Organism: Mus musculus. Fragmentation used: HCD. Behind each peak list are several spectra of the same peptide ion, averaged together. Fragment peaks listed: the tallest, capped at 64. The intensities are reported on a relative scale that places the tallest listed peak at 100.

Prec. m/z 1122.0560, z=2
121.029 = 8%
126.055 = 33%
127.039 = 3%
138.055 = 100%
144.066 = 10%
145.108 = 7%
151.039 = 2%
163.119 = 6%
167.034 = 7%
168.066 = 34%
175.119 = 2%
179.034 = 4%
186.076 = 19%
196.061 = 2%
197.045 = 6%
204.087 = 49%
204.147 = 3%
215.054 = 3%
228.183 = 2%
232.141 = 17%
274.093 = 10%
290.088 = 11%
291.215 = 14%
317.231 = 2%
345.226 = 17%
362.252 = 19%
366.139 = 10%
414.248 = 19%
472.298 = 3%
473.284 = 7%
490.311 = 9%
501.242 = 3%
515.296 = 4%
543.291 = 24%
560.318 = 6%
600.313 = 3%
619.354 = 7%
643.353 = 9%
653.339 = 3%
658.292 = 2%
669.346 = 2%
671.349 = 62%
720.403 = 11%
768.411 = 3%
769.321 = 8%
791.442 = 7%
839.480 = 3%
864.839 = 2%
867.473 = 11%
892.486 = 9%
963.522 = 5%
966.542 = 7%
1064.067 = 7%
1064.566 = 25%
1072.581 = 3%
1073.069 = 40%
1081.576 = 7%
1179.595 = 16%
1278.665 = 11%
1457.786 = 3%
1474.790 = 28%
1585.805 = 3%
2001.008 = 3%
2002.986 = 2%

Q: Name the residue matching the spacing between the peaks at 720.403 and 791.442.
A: The step is 71.039; alanine (A) has residue mass 71.037 and matches it.

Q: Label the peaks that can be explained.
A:
291.215: y_1
362.252: y_2
490.311: y_3
619.354: y_4
720.403: y_5
791.442: y_6
892.486: y_7
963.522: y_8
1064.566: y_9
1179.595: y_10
1278.665: y_11
1474.790: y_13
232.141: b_1
345.226: b_2
769.321: b_5
472.298: y_3-H2O
473.284: y_3-NH3
1585.805: y_14-NH3
414.248: b_3-H3PO4
543.291: b_4-H3PO4
671.349: b_5-H3PO4
867.473: b_7-H3PO4
966.542: b_8-H3PO4
1081.576: b_9-H3PO4
204.147: a_1
317.231: a_2
1073.069: prec-H3PO4++
145.108: cleaved tag

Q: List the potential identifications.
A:
* (+144.10)-SLS(+79.97)EQPVVDTATATEQAK(+144.10) - almost certain

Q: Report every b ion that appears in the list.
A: b1, b2 and b5.

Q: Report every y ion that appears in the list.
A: y1, y2, y3, y4, y5, y6, y7, y8, y9, y10, y11 and y13.

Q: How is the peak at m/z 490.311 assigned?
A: That peak, m/z 490.311, is y_3: the last 3 residues (QAK), charge 1+.

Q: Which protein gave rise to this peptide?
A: Negative elongation factor E (Nelfe, P19426), residues 49 to 66.